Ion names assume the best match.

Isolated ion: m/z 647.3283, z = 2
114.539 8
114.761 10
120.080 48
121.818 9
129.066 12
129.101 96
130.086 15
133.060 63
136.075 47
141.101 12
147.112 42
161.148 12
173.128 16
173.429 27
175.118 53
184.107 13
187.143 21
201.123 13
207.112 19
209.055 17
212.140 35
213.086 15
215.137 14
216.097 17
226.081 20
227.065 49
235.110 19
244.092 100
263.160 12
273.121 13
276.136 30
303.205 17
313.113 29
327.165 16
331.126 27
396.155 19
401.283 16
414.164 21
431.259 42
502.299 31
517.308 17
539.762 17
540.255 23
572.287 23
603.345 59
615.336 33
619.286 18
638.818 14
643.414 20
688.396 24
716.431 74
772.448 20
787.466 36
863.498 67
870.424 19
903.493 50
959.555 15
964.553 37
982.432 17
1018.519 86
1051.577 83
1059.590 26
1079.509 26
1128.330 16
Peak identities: y1 (175.12); y3 (401.28); y5 (643.41); y6 (772.45); y7 (903.49); y8 (1018.52); b2 (276.14); b2-CH4SO (212.14); b3-CH4SO (327.17); precursor-NH3++ (638.82)
Interpretation: M[+15.9949]KDMELELLR (0.99)
Monoisotopic mass: 1292.6468 Da; Precursor error: -3.7 ppm; Share of listed intensity explained: 18%; Bond coverage: 6 of 9; Protein match: Laminin subunit beta-3 (LAMB3, Q13751); Protein positions: 1126-1135; Species: Homo sapiens; Observed mass: 1292.642 Da

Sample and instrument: The biological source of the sample is Homo sapiens. Sample conditions: strain: HaCaT; material: keratinocyte cell lysate; medium: DMEM with 10% fetal bovine serum. The proteins underwent trypsin digestion. How were the spectra acquired? On Orbitrap Fusion, using HCD.